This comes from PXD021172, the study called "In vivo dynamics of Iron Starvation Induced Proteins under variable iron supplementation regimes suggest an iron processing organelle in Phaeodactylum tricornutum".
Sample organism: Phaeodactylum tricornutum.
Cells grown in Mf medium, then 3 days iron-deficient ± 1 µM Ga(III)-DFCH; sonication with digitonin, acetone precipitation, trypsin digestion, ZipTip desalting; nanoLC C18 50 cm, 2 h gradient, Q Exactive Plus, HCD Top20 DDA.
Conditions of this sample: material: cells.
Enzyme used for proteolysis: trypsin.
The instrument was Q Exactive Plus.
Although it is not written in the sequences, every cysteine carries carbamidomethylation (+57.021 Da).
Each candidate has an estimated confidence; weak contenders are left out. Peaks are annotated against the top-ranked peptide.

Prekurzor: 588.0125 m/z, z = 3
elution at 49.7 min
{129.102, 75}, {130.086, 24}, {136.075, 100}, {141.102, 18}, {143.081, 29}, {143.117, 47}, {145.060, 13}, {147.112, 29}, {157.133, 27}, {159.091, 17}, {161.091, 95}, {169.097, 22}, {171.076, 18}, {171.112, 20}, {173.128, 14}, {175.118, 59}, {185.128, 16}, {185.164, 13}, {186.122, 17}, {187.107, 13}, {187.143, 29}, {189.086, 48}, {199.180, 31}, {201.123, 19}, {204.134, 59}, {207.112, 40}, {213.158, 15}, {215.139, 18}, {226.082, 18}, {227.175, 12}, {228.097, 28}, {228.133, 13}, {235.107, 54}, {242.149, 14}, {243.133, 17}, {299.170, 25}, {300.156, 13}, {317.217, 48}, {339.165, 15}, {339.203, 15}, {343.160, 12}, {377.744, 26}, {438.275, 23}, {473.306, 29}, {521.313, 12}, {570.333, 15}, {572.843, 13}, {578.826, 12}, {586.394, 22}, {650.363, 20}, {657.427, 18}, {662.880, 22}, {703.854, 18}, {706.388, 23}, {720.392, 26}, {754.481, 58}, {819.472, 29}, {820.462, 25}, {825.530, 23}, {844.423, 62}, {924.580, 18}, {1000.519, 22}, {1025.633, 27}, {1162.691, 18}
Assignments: y1-H2O 129.102, y1-NH3 130.086, y1 147.112, a2 161.091, b2-H2O 171.076, y2-H2O 186.122, y2-NH3 187.107, b2 189.086, y2 204.134, b3-H2O 228.097, ALG internal 242.149, GIQ internal 299.170, y3 317.217, VAPA internal 339.203, y8^2 377.744, y5 473.306, y12-H2O^2 572.843, y6 586.394, y7 657.427, y8 754.481, y10 924.580, y11 1025.633, y12 1162.691
Peptide: TSGIQLHTVAPALGVIGK
Conf.: very high, 99%
Monoisotopic mass: 1761.0149 Da; Error: +0.5 ppm; Bonds covered: 11 of 17; Protein's organism: Phaeodactylum tricornutum